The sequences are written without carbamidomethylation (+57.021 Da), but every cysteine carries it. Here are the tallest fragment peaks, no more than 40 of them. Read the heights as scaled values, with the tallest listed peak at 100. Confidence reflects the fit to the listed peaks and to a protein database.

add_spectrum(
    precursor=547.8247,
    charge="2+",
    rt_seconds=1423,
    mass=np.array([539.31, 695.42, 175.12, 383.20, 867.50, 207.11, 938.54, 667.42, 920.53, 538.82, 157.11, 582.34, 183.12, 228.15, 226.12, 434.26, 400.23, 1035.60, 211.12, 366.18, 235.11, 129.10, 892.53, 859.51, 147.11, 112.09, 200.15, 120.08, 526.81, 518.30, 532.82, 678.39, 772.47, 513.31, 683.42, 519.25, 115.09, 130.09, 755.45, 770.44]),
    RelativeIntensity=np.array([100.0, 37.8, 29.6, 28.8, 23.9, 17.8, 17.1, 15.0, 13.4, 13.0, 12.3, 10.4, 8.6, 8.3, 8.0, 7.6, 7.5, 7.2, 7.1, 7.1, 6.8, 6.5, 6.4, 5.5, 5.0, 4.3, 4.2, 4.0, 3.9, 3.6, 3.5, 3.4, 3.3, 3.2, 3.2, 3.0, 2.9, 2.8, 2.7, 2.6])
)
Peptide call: RAPSGLLPQR (99%)
Calculated mass: 1093.6356 Da | Precursor error: -0.7 ppm | Share of listed intensity explained: 79% | Measured neutral mass: 1093.635 Da
Identified fragments:
  175.12 y1
  400.23 y3
  513.31 y4
  683.42 y6
  867.50 y8
  434.26 y8²⁺
  938.54 y9
  228.15 b2
  582.34 b6
  695.42 b7
  920.53 b9
  157.11 y1-H2O
  383.20 y3-NH3
  211.12 b2-NH3
  678.39 b7-NH3
  200.15 a2
  667.42 a7
  892.53 a9
  538.82 precursor-H2O²⁺
  539.31 precursor-NH3²⁺
  226.12 int(PQ)
  112.09 immonium R-NH3

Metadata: Fragmented using HCD. The peptides are synthetic standards.